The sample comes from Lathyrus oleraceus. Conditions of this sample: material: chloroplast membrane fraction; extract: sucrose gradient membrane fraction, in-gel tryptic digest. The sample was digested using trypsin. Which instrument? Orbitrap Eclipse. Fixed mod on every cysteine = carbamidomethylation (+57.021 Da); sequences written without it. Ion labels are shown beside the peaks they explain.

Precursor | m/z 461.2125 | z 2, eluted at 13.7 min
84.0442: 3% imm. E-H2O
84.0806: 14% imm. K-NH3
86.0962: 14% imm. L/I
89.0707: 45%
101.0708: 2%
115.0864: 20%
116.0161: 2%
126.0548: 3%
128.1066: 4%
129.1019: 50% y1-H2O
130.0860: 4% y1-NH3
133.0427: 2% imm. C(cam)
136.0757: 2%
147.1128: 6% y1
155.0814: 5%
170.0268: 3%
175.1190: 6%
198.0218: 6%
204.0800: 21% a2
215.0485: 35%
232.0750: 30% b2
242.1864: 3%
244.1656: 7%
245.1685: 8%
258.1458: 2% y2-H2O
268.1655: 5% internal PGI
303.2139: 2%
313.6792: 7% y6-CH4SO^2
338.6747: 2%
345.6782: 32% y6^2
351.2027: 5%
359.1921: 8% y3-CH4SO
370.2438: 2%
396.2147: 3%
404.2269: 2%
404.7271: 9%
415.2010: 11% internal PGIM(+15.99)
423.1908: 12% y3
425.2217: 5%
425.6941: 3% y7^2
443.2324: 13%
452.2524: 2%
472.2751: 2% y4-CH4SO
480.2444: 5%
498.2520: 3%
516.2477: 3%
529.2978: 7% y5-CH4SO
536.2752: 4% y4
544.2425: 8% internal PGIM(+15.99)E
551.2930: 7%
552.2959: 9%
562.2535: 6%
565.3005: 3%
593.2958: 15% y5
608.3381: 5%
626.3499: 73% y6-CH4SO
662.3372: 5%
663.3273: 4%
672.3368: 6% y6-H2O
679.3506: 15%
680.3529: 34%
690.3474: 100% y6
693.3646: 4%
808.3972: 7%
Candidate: ACPGIM(+15.99)EK (99%)
Elemental formula: C37H64N10O13S2
Calculated mass: 920.4096 Da
Precursor error: +0.9 ppm
Intensity explained: 59%
Bonds covered: 6 of 7
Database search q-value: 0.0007
From protein: Protein kinase domain-containing protein (KIW84_060781, A0A9D4W3U7)
Protein positions: 540-547
Taxon: Pisum sativum
Precursor neutral mass: 920.410 Da
Order not shown by the fragments: M6-E7